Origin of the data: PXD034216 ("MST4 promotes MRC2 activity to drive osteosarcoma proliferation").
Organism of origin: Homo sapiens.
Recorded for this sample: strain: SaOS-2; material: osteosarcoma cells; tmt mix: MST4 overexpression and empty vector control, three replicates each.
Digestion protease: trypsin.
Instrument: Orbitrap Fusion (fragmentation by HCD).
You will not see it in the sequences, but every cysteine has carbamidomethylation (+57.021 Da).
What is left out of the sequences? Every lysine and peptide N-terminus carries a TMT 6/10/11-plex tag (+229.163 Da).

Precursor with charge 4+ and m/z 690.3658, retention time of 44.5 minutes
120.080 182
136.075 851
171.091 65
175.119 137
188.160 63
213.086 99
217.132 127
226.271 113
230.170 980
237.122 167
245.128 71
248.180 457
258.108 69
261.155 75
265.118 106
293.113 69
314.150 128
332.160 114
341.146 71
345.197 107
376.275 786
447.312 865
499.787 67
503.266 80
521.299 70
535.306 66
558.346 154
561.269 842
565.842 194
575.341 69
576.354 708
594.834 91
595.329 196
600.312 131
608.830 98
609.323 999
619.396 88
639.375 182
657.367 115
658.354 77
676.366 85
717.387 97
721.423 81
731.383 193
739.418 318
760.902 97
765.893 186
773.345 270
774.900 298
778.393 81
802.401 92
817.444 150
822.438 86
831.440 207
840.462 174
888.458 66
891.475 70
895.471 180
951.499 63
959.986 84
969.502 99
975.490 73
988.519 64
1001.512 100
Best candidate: DTDPDSKPFSLQETYEAK
Chance of being right: 99%
Mods: only the fixed ones
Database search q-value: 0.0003
Stretches of unproven order: T2-D3, P4-D5, S6-K7, P8-F9
Marked peaks: immonium F = 120.080 | immonium Y = 136.075 | internal DP = 213.086 | internal PF-CO = 217.132 | intact tag = 230.170 | internal TY-CO = 237.122 | internal PF = 245.128 | internal QE = 258.108 | internal TY = 265.118 | internal YE = 293.113 | internal PFS-H2O = 314.150 | internal PFS = 332.160 | b(1) = 345.197 | y(1) = 376.275 | y(2) = 447.312 | y(3)-H2O = 558.346 | b(3) = 561.269 | y(3) = 576.354 | b(7)-H2O²⁺ = 600.312 | b(7)²⁺ = 609.323 | b(9)²⁺ = 731.383 | y(4) = 739.418 | b(10)-H2O²⁺ = 765.893 | b(5) = 773.345 | b(10)²⁺ = 774.900 | b(11)-H2O²⁺ = 822.438 | b(11)²⁺ = 831.440 | y(5) = 840.462 | b(12)²⁺ = 895.471 | y(6)-H2O = 951.499 | b(13)²⁺ = 959.986 | y(6) = 969.502 | b(14)-H2O²⁺ = 1001.512